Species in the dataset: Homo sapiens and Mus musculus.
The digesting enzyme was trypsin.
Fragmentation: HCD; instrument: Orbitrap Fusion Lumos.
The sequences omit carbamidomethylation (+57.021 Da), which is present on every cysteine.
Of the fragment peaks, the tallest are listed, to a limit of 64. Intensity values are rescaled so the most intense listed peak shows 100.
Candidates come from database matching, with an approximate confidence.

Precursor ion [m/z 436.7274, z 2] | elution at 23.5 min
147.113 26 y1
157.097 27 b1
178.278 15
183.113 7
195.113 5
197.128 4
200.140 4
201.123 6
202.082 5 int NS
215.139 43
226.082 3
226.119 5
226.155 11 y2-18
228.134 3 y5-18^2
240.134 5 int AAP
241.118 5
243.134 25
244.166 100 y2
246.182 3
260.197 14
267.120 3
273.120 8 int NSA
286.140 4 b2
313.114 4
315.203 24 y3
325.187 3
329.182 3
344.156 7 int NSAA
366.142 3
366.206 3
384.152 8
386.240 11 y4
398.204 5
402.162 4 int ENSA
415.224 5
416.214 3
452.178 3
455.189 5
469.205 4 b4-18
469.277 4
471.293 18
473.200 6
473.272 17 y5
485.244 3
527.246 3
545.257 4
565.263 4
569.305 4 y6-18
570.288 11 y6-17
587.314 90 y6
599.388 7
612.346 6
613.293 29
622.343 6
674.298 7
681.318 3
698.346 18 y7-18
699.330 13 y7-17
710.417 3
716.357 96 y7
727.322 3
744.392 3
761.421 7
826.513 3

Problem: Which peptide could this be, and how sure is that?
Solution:
1) [+43.0058]-LENSAAPK [85%]

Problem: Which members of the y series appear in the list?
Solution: y1, y2, y3, y4, y5, y6 and y7.

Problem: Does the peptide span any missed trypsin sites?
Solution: Zero missed sites.